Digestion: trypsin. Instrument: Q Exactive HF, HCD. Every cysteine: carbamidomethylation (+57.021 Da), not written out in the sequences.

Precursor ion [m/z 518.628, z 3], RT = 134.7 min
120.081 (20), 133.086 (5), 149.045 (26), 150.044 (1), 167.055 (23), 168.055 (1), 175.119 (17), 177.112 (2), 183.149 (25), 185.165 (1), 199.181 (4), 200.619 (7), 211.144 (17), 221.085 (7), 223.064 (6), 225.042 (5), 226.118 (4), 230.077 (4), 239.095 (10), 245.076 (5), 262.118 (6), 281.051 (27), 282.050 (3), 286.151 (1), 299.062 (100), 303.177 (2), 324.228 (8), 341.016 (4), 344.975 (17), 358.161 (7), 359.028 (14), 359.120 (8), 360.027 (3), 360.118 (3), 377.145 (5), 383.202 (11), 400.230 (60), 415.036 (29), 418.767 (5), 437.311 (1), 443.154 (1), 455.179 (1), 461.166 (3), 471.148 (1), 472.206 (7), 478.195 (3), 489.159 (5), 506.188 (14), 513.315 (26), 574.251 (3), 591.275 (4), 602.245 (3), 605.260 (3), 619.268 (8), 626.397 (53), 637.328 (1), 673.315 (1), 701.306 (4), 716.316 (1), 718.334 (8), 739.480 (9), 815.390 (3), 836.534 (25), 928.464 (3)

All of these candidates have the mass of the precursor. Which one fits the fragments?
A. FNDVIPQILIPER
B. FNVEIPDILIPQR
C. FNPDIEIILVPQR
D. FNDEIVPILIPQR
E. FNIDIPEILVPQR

Option D.

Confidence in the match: confident, 99%
Peak assignments:
400.230  y3
626.397  y5
513.315  y4
836.534  y7
183.149  int(PI-CO)
120.081  immonium F
211.144  int(PI)
175.119  y1
506.188  b4
383.202  y3-NH3
739.480  y6
359.120  int(NDE)
718.334  b6
619.268  b5
324.228  int(PIL)
200.619  y3²⁺
472.206  int(NDEI)
358.161  int(DEI)
262.118  b2
418.767  y7²⁺
377.145  b3
489.159  b4-NH3
245.076  int(DE)
226.118  int(PQ)
230.077  int(ND)
591.275  a5
701.306  b6-NH3
478.195  a4
360.118  b3-NH3
815.390  b7
602.245  b5-NH3
303.177  y2
286.151  y2-NH3
437.311  int(PILI)